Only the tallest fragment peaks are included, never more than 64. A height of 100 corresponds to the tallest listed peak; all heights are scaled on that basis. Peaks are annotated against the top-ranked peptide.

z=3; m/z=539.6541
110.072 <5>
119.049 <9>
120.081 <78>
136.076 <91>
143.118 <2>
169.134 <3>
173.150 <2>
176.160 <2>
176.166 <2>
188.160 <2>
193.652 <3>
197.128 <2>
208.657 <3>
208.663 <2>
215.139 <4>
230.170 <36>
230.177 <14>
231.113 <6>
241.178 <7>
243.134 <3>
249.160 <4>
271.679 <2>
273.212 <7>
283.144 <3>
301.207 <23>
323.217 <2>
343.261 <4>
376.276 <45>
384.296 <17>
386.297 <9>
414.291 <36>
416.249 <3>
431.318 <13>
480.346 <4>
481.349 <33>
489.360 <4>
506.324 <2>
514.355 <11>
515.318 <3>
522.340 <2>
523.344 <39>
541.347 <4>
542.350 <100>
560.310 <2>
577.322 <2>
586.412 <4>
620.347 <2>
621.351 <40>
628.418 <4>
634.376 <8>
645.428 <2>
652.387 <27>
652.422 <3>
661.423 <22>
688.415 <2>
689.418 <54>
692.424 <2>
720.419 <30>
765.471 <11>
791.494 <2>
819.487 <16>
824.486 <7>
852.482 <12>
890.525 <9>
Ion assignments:
120.08: Imm-F
136.08: Imm-Y
215.14: internal LE-CO
230.17: tag ion
243.13: internal LE
273.21: a1
301.21: b1
376.28: y1
386.30: a2
414.29: b2
514.36: a3
523.34: y2
542.35: b3
634.38: y3-H2O
652.39: y3
661.42: a4
689.42: b4
765.47: y4
824.49: a5
852.48: b5
Suggested sequence: (tmt)-AIQFYLEFK(tmt)
Assignment confidence: very high, 99%
Alternatives: none close
Formula: C74[13C]8H123N13[15N]2O18; Theoretical neutral mass: 1615.9380 Da; Bonds covered: 8 of 8; From protein: Clathrin heavy chain 1 (CLTC, Q00610); Location: 1407-1415; Organism: Homo sapiens; Observed mass: 1615.940 Da; Order taken from the database: none

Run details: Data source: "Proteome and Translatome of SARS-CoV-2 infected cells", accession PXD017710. Sample source (organism): Homo sapiens. Sample conditions: run type: fraction series; material: cells; fraction: 7. Digestion of the proteins employed trypsin. These are HCD spectra acquired on Q Exactive HF.